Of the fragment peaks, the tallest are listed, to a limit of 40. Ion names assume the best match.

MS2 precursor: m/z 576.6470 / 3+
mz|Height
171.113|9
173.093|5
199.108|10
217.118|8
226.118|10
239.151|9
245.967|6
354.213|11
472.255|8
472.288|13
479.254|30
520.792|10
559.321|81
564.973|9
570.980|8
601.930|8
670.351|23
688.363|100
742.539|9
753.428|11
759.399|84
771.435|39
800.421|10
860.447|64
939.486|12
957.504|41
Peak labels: 217.118: y2 +PT | 472.288: y4 +VR | 559.321: y5 +S | 688.363: y6 +E | 759.399: y7 +A | 860.447: y8 +T | 957.504: y9 +P | 479.254: y9^2+ | 800.421: y15^2+ | 354.213: b3 +KPQ | 771.435: b7 | 520.792: b10^2+ +PTA | 199.108: y2-H2O | 670.351: y6-H2O | 939.486: y9-H2O | 753.428: b7-H2O | 173.093: int TA | 226.118: int PQ | 472.255: int ESVR
ID: KPQKTTSPTAESVRPT (99%)
Modifications: none
Formula: C73H126N22O26
Theoretical neutral mass: 1726.9214 Da
Intensity explained: 91%
Cleavages seen: 9 of 15
Protein match: Hormone-sensitive lipase (Lipe, P54310)
Location: 536-551
Measured neutral mass: 1726.919 Da
Order not shown by the fragments: P2-Q3, K4-S7, V13-R14, P15-T16

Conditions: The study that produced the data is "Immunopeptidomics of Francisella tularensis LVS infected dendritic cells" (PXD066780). These are peptides measured without any protease digest. Recorded on Q Exactive.